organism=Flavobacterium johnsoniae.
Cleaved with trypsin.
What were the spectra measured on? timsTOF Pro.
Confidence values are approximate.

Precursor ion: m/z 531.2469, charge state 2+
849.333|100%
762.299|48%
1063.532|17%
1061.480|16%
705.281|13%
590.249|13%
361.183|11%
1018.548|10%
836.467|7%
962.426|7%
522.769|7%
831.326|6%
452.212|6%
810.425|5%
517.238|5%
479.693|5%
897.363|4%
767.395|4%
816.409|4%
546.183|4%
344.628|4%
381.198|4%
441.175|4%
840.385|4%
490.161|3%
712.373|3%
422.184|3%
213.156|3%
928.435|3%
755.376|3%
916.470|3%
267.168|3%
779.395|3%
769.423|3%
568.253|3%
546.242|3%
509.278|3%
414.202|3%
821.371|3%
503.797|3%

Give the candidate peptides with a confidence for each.
VLSGDNDGER, probability 0.99

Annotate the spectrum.
361.183 y3 | 590.249 y5 | 705.281 y6 | 762.299 y7 | 849.333 y8 | 962.426 y9 | 213.156 b2 | 344.628 y6-NH3^2 | 831.326 y8-H2O | 1061.480 precursor

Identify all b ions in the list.
b2.